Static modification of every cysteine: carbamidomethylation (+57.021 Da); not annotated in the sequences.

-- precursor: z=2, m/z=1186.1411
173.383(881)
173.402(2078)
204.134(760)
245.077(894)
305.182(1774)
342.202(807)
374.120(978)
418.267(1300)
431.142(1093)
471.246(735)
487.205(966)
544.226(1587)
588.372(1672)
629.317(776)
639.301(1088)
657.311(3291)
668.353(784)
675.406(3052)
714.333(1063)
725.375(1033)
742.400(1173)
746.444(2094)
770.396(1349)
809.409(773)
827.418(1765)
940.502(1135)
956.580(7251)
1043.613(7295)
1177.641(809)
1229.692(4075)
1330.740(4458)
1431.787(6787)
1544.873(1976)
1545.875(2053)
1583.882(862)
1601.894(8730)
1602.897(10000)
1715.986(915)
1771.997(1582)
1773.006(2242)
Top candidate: LLDEEGIGLTTWSPLASGLLTGK [99%]
PTMs: none; Elemental formula: C107H175N25O35; Mass error: -0.3 ppm; Matched intensity: 91%; Backbone bonds with an ion: 17 of 22; Source protein: L-glyceraldehyde 3-phosphate reductase (gpr1, A0A0D8FWV0); Protein positions: 198-220; Organism: Ferrimicrobium acidiphilum; Precursor neutral mass: 2370.268 Da; Residues whose order the peaks leave open: L1-D3, P14-L15, G18-L19, G22-K23
Assigned peaks:
204.134  y2
245.077  DE internal
305.182  y3
342.202  b3
374.120  DEE internal
418.267  y4
431.142  DEEG internal
471.246  b4
487.205  LDEE internal
588.372  y6
629.317  a6
639.301  b6-H2O
657.311  b6
675.406  y7
742.400  a7
746.444  y8
770.396  b7
809.409  b8-H2O
827.418  b8
940.502  b9
956.580  y10
1043.613  y11
1177.641  precursor-NH3(2+)
1229.692  y12
1330.740  y13
1431.787  y14
1544.873  y15
1545.875  y15 M+1
1583.882  y16-H2O
1601.894  y16
1602.897  y16 M+1
1771.997  y18
1773.006  y18 M+1

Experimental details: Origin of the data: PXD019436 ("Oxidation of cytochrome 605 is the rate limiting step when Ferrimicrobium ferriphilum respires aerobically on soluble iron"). Taxonomy: Ferrimicrobium acidiphilum DSM 19497. Sample conditions: run type: fraction series; strain: DSM 19497; material: cells; fraction: basic reverse phase fraction 04. The protease here was trypsin. The measurements used Orbitrap Fusion as the mass spectrometer and HCD for fragmentation.